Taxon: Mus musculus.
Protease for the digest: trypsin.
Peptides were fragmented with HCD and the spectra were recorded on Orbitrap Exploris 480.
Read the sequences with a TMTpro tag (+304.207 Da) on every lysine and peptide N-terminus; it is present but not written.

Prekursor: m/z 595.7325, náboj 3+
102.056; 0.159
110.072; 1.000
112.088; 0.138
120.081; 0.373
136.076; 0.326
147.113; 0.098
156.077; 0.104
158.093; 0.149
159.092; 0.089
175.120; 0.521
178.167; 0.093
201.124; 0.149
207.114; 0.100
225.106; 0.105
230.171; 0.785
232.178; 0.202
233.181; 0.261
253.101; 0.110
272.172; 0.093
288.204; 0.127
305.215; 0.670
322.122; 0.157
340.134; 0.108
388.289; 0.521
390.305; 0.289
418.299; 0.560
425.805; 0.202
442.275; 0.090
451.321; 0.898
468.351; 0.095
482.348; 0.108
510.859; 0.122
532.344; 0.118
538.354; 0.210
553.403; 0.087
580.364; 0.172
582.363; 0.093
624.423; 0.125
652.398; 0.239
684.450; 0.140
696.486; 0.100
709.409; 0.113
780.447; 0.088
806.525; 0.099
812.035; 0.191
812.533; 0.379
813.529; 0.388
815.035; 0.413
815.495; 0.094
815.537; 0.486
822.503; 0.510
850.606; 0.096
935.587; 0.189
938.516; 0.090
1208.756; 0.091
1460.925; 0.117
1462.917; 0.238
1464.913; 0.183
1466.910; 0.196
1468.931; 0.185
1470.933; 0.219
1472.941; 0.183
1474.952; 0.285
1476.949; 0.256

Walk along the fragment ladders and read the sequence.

The precursor m/z of 595.7325 at charge 3+ translates to a neutral mass of 1784.176 Da.

y fragments, read from the C-terminus, starting with one water and one proton (19.018):
y1 451.321: +432.303 = K(+304.21)
y2 538.354: +87.033 = S
y3 652.398: +114.044 = N
y5 822.503: +170.105 = a gap that may be A + V, or G + L/I (this step gives no order)
y6 935.587: +113.084 = L/I
The last y ion falls 849.60 short of MH+, which corresponds to a gap that may be K(+304.21) + L/I, after taking off the terminal +304.21 (this step gives no order)

b ladder, read from the N-terminal end, beginning with a proton (1.007):
b1 418.299: +417.292 = L/I with the terminal +304.21
b2 850.606: +432.307 = K(+304.21)

What the steps support is LKL<gap 170.105>NSK; they leave the rest open. Leu and Ile weigh the same, so both are written L.

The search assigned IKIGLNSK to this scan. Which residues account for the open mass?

Gap 170.105 -> GL (170.106)
Whole peptide: calculated 1784.171 Da, measured 1784.176.

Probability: 0.99
Fragment annotation:
y1 +K: 451.321
y2 +S: 538.354
y3 +N: 652.398
y5 +GL: 822.503
y6 +I: 935.587
y7^2+ +K: 684.450
b1 +I: 418.299
b2 +K: 850.606
b2^2+: 425.805
b3^2+ +I: 482.348
b4^2+ +G: 510.859
b6^2+ +LN: 624.423
a1: 390.305
whole tag: 305.215